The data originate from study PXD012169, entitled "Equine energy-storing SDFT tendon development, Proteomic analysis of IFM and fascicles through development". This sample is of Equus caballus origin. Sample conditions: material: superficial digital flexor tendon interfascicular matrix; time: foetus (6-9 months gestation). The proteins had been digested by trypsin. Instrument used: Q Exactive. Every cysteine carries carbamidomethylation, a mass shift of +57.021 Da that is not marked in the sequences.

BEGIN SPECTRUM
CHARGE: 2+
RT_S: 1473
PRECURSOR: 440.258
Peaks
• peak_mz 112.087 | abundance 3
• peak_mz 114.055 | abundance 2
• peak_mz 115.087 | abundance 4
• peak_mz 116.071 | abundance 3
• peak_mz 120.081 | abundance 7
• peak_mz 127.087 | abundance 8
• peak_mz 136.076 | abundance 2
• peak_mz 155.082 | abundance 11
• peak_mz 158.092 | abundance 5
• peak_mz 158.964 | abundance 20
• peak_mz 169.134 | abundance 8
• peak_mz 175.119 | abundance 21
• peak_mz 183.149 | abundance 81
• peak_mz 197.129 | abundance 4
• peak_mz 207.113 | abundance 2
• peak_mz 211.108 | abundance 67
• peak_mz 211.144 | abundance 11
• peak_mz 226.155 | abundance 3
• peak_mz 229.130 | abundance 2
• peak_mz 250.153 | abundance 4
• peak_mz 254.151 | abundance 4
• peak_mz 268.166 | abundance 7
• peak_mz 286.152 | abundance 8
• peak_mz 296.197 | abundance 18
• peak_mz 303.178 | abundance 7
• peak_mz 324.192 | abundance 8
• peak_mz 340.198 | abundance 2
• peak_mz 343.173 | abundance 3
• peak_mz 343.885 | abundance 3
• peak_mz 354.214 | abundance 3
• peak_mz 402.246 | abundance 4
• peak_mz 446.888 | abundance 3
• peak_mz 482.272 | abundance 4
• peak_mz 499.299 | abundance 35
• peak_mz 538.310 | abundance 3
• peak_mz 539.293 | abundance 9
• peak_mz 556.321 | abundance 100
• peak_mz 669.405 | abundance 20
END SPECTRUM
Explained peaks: 175.12 [y1 +R]; 402.25 [y3 +LN]; 499.30 [y4 +P]; 250.15 [y4++]; 556.32 [y5 +G]; 669.41 [y6 +L]; 114.06 [b1 +[Acetyl]-A]; 211.11 [b2 +P]; 324.19 [b3 +L]; 158.09 [y1-NH3]; 482.27 [y4-NH3]; 539.29 [y5-NH3]; 296.20 [a3]; 127.09 [int GP-CO]; 155.08 [int GP]; 183.15 [int PL-CO]; 211.14 [int PL]; 268.17 [int PLG]; 112.09 [imm. R-NH3]
Proposed peptides:
1. [Acetyl]-APLGPLNR (70%)
Precursor neutral mass: 878.501 Da